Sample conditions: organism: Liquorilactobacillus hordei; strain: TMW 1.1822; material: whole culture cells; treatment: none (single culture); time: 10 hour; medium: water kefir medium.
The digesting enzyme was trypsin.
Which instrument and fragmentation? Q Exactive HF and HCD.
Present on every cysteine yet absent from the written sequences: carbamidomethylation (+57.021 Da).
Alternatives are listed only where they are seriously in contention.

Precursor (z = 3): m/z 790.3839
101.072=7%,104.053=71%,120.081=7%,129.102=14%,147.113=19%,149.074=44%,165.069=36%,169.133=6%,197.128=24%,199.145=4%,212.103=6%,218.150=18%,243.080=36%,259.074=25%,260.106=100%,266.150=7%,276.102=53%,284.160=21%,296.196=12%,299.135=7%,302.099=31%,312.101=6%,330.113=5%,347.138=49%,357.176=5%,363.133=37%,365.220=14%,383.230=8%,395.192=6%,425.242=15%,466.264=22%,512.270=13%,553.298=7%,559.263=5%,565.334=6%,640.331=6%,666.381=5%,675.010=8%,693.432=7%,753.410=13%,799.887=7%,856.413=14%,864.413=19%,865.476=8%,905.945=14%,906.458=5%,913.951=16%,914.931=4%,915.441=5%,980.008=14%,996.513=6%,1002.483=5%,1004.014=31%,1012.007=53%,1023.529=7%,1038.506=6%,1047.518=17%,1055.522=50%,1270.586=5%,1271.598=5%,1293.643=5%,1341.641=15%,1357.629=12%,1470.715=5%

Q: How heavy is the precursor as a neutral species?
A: 2368.130 Da, the result of (m/z minus 1.00728) times 3.

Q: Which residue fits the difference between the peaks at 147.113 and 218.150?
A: They sit 71.037 apart, and that matches alanine (A) (residue mass 71.037).

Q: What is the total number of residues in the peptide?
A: Its length is 21 residues.

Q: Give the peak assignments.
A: 260.106 b_2+; 104.053 immonium M; 1012.007 y_18++; 1055.522 y_19++; 347.138 b_3+; 243.080 b_2-NH3+; 197.128 internal-PV; 466.264 y_4+; 284.160 internal-SPV; 864.413 y_15++; 147.113 y_1+; 218.150 y_2+; 913.951 y_16++; 425.242 internal-PVVE; 129.102 y_1-H2O+; 980.008 y_18-CH4SO++; 365.220 y_3+; 296.196 internal-PVV; 1357.629 b_12+; 383.230 internal-SPVV; 865.476 y_8+; 675.010 y_18+++; 1023.529 y_19-CH4SO++; 693.432 y_6+; 553.298 internal-PVVEQ; 266.150 internal-SPV-H2O; 799.887 y_14++; 120.081 immonium F; 101.072 immonium Q; 565.334 y_5+; 169.133 internal-PV-CO; 1470.715 y_13+; 666.381 internal-PVVEQL; 1271.598 y_11+ isotope; 1270.586 y_11+; 357.176 internal-VEQ; 330.113 b_3-NH3+; 199.145 internal-VV

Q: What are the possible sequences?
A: MQSPVVEQLSEEM[Oxidation]GDKVTFAK
P(correct): 99%